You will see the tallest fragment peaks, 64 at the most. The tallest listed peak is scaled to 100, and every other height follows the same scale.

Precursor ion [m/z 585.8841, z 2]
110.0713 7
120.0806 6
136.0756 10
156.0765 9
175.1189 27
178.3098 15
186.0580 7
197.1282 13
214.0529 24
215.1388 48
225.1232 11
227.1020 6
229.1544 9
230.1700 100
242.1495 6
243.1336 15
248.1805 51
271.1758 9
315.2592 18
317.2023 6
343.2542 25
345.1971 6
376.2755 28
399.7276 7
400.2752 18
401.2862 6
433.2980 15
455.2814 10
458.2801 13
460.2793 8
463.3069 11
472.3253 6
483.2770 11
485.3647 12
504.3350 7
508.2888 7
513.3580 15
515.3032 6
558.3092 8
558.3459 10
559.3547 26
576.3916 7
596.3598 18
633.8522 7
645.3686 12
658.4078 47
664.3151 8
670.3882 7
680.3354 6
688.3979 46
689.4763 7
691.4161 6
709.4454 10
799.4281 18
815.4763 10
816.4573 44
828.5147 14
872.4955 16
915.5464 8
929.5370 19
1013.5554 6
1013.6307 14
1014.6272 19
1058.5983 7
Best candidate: (tmt)-IGLPGAGK(tmt) (99%)
Modified residues: a TMT 6/10/11-plex tag on the N-terminus and a TMT 6/10/11-plex tag on K8
Monoisotopic mass: 1169.7538 Da
Explained intensity: 30%
From protein: Heterogeneous nuclear ribonucleoprotein U (Hnrnpu, Q8VEK3)
Location: 479-486
Observed mass: 1169.754 Da
Termini: one end was not made by the enzyme
Peak labels: 230.1700 whole tag, 658.4078 y5, 376.2755 y1, 343.2542 b1, 400.2752 b2, 315.2592 a1, 513.3580 b3, 433.2980 y2, 828.5147 y7, 485.3647 a3, 504.3350 y3

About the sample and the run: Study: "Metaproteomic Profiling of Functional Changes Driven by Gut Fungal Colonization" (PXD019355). The sample was sourced from Mus musculus. Conditions of this sample: material: jejunal tissue. The protease here was trypsin. Fragment spectra were generated by HCD and measured on Orbitrap Fusion Lumos.